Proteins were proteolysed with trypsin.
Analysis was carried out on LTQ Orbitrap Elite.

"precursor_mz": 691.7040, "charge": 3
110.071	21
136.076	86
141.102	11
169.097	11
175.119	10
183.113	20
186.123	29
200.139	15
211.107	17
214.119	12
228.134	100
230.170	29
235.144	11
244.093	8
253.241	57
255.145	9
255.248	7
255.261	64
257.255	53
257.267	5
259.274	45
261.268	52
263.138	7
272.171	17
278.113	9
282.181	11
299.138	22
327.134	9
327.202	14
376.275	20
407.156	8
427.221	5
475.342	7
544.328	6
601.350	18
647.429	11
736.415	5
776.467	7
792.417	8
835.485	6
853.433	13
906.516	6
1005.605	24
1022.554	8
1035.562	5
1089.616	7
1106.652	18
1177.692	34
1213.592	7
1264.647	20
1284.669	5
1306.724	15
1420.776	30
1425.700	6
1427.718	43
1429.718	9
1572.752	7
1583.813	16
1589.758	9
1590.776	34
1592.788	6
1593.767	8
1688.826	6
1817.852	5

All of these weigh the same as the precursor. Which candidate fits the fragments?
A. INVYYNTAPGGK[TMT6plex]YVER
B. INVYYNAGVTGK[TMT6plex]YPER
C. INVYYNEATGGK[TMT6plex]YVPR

Option C. In terms of matched b and y ions, the counts are 7 for A, 7 for B and 12 for C.

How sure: 99%
Fragment annotation: b2 at 228.13, immonium Y at 136.08, y9 at 1177.69, y11 at 1420.78, y3++ at 186.12, intact tag at 230.17, y7 at 1005.61, y8 at 1106.65, y2 at 272.17, b2-NH3 at 211.11, y12 at 1583.81, a2 at 200.14, y10 at 1306.72, b3 at 327.20, y1 at 175.12, y2-NH3 at 255.15, y12++ at 792.42, internal-YNE at 407.16, y8-NH3 at 1089.62